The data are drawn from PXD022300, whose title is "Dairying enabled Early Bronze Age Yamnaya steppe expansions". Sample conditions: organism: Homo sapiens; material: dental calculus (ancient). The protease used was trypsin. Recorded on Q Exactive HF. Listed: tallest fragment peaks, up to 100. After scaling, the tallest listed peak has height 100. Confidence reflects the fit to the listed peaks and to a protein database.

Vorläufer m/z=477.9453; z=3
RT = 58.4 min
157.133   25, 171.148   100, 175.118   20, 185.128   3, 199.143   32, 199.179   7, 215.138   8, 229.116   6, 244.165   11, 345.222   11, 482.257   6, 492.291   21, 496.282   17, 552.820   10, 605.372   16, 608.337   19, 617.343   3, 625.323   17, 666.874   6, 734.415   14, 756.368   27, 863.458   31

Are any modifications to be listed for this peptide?
Modifications to report: none.

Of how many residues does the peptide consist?
12 residues.

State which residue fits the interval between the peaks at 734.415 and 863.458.
A difference of 129.043 is observed; it matches glutamate (E), residue mass 129.043.

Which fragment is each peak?
a2: 171.148
y1: 175.118
b2: 199.143
int VE: 229.116
y3: 345.222
y4: 492.291
y8++: 496.282
y9++: 552.820
y5: 605.372
y10-H2O++: 608.337
y10++: 617.343
y11++: 666.874
y6: 734.415
y7: 863.458

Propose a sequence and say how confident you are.
VVELKEELFGLR
Estimated confidence: 99%

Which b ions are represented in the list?
b2.

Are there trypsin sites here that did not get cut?
Count: 1. Location: after K5.

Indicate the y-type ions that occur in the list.
y1, y3, y4, y5, y6, y7, y8, y9, y10 and y11.

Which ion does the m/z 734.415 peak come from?
m/z 734.415 = y6; the last 6 residues (ELFGLR), charge 1+.